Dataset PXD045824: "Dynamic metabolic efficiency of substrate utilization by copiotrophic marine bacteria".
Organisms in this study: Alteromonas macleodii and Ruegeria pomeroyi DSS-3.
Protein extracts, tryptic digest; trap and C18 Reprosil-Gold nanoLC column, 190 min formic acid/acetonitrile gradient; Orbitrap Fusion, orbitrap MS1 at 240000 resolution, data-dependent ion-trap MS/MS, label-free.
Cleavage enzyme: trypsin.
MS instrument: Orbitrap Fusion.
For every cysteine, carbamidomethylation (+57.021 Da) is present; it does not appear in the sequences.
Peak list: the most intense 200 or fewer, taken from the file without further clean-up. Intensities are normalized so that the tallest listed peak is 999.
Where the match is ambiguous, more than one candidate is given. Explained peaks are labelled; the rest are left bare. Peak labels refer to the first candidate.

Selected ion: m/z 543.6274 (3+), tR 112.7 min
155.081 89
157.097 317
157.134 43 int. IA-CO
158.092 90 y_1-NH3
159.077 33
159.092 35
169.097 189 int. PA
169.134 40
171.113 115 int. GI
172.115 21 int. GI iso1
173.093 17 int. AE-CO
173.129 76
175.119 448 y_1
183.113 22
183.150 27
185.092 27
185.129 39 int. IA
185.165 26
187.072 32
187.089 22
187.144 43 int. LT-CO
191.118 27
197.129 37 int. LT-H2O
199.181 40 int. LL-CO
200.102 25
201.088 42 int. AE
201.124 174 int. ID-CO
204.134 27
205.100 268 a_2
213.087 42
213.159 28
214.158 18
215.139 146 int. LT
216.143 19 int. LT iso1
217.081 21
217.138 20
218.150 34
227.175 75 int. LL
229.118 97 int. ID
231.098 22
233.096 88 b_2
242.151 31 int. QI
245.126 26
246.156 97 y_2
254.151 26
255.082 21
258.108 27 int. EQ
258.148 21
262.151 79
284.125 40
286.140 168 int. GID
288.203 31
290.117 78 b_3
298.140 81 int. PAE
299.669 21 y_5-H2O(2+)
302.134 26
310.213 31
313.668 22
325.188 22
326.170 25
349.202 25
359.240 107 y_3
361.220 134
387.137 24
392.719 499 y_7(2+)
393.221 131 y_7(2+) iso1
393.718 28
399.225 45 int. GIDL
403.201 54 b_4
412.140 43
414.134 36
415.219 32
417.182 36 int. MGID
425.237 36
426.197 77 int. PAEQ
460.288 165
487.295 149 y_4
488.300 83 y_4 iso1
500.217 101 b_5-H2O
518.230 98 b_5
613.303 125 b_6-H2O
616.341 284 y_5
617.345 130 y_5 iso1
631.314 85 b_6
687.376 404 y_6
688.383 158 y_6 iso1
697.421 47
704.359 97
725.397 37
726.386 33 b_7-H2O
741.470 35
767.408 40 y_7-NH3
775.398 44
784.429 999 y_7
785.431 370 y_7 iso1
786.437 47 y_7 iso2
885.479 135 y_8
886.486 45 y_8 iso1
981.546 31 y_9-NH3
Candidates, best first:
#1 TMGIDLLTPAEQIAR (0.99)
Mods: none | Molecular formula: C70H121N19O23S | Precursor mass error: +0.0 ppm | Bond coverage: 13 of 14 | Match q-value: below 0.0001 | Species: Ruegeria pomeroyi | Neutral mass: 1627.860 Da